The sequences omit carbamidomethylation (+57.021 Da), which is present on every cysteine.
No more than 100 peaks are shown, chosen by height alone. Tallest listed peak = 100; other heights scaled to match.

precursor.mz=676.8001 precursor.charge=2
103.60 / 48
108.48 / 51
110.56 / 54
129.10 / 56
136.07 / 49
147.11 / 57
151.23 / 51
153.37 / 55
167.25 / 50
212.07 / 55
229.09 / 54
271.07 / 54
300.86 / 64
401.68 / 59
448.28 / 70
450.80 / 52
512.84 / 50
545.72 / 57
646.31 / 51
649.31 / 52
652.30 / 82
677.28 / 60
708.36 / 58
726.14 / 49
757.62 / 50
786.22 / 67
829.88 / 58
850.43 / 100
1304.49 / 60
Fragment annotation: y8 (850.43), y4 (448.28), y6 (708.36), y1 (147.11), y1-18 (129.10), b2-17 (212.07), b2 (229.09)
Leading candidate: NNGGCAAMETLSK
P(correct): 0.90
Could also be: -
Calculated monoisotopic mass: 1351.5860 Da
Precursor mass error: -0.3 ppm
Order taken from the database: G3-C5, M8-E9, T10-S12

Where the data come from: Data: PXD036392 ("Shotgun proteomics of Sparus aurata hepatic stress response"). Organism of origin: Sparus aurata. The proteins were cleaved with trypsin. These spectra were measured on Q Exactive.